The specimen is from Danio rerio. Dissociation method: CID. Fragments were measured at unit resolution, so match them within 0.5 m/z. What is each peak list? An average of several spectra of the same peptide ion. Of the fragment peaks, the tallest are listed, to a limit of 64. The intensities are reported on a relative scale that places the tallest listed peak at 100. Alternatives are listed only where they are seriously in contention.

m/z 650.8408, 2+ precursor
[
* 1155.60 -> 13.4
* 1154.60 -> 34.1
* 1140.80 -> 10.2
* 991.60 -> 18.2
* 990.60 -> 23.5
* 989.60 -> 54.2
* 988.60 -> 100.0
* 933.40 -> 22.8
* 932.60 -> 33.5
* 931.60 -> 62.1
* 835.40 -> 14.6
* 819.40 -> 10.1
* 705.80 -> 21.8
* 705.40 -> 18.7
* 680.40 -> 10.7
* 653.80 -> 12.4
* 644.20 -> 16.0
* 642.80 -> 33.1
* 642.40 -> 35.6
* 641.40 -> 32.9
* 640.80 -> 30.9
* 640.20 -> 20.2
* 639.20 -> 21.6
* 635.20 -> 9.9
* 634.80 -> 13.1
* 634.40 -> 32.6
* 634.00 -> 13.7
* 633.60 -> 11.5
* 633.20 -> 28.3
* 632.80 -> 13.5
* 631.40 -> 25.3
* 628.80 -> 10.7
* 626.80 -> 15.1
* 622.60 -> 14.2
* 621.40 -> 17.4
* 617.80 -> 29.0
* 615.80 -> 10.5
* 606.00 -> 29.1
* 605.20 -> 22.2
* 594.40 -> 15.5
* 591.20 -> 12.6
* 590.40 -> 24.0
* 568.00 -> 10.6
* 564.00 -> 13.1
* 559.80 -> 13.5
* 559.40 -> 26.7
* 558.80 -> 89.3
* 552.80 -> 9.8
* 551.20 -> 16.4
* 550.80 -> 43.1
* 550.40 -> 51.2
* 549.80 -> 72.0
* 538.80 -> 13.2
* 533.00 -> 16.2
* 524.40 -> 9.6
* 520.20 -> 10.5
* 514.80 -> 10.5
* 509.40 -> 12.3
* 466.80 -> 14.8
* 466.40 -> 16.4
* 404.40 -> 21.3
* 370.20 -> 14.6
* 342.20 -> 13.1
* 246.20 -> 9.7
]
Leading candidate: LAQGPEDSVSAVK
Estimated confidence: 0.99
Runners-up: none found
Formula: C55H93N15O21 | Cleavages seen: 9 of 12
Peaks accounted for:
988.60	y10
558.80	y11^2
931.60	y9
989.60	y10 13C
1154.60	b12
932.60	y9 13C
641.40	precursor-18^2
590.40	y6
404.40	y4
705.40	y7
466.40	y9^2
594.40	y12^2
370.20	b4
1155.60	b12 13C
246.20	y2